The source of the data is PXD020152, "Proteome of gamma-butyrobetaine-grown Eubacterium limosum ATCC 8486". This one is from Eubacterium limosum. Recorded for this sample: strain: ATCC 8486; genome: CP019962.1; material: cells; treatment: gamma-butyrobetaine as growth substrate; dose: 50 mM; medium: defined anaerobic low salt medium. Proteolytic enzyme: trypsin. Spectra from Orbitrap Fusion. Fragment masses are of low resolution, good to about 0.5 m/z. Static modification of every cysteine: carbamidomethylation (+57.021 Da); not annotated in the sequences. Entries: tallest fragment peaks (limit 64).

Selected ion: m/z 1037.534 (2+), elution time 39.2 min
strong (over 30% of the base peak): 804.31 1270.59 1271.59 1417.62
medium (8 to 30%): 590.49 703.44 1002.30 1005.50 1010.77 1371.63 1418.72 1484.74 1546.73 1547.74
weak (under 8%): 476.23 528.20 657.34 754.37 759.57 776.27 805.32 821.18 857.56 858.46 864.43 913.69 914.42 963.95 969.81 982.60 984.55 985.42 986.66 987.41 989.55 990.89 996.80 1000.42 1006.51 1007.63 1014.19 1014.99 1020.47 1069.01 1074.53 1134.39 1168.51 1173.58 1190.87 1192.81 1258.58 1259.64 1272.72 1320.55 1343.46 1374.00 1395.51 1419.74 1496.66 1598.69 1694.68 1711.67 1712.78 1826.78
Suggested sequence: ALDEVEFPDELIINLDTK (almost certain, 99%)
Theoretical neutral mass: 2073.0518 Da | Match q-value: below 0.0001 | Protein match: Phosphatase (B2M23_08335, A0AAC9W315) | Species: Eubacterium limosum | Observed mass: 2073.053 Da | Order not fixed by the main ion series: L2-V5, D9-L11, L15-D16, T17-K18
Fragment annotation:
| m/z | ion |
|---|---|
| 476.23 | y4 |
| 528.20 | b5 |
| 657.34 | b6 |
| 703.44 | y6 |
| 776.27 | a7 |
| 804.31 | b7 |
| 805.32 | b7 M+1 |
| 1002.30 | y17 2+ |
| 1173.58 | y10 |
| 1258.58 | b11 |
| 1259.64 | b11 M+1 |
| 1270.59 | y11 |
| 1271.59 | y11 M+1 |
| 1371.63 | b12 |
| 1417.62 | y12 |
| 1418.72 | y12 M+1 |
| 1484.74 | b13 |
| 1546.73 | y13 |
| 1547.74 | y13 M+1 |
| 1598.69 | b14 |
| 1826.78 | b16 |